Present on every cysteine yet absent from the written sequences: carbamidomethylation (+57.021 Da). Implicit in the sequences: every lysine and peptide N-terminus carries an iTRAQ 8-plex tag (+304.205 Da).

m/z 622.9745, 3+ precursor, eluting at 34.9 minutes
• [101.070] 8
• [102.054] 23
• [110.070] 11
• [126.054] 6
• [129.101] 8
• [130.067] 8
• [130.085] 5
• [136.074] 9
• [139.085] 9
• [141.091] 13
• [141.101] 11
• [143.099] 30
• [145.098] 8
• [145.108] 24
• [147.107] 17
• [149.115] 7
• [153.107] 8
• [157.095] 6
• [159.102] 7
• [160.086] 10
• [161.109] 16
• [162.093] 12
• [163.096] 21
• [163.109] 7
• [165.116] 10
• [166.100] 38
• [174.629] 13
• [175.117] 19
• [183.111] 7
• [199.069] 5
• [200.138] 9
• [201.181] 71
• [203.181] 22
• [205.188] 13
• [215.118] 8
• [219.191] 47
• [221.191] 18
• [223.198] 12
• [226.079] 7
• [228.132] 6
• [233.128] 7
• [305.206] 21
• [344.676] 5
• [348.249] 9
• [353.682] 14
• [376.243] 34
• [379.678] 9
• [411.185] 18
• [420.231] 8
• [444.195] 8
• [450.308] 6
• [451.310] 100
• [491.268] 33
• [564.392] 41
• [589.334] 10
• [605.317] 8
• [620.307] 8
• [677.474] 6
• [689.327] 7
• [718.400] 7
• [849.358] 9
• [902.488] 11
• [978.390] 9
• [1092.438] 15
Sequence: ADES[Phospho]CENLIK (0.99)
Precursor mass error: -2.1 ppm; Intensity explained: 32%; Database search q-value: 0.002; Protein match: GH08353p (Dmel\CG14183, Q9VW72); Species: Drosophila melanogaster; Stretches of unproven order: S4-N7
Interpreted peaks: 102.054 -> E immonium, 305.206 -> cleaved tag, 348.249 -> a1, 376.243 -> b1, 451.310 -> y1, 491.268 -> b2, 564.392 -> y2, 620.307 -> b3, 677.474 -> y3, 689.327 -> b4-H3PO4, 849.358 -> b5-H3PO4, 978.390 -> b6-H3PO4, 1092.438 -> b7-H3PO4

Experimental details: This one is from Drosophila melanogaster. The protease used was trypsin. The fragmentation method was HCD, and the measurements were made on Q Exactive HF.